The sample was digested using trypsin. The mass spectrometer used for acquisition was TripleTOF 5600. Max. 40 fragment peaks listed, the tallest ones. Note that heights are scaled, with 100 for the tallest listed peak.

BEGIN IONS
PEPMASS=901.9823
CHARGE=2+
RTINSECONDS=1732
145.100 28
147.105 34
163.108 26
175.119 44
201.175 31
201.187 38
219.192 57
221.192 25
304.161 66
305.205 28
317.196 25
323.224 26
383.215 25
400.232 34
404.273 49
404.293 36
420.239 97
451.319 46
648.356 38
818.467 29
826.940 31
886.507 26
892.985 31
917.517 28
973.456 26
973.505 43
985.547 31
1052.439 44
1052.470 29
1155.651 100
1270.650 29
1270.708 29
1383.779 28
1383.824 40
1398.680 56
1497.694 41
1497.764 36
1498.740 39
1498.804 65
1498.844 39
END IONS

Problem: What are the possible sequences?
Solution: [+304.2054]-DIN[+0.9840]GLVEQNVQLR
Confidence: very strong, 98%
Alternatives: none close

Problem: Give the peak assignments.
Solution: y1 at 175.119, b1 at 420.239, b3 at 648.356, b5 at 818.467, prec-H2O^2+ at 892.985, b6 at 917.517, y8 at 985.547, y10 at 1155.651, y11 at 1270.650, y12 at 1383.779, b11-H2O at 1497.764, b11-NH3 at 1498.740

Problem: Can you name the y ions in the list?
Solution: y1, y8, y10, y11 and y12.

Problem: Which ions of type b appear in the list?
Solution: b1, b3, b5 and b6.

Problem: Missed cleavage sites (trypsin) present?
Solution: None present.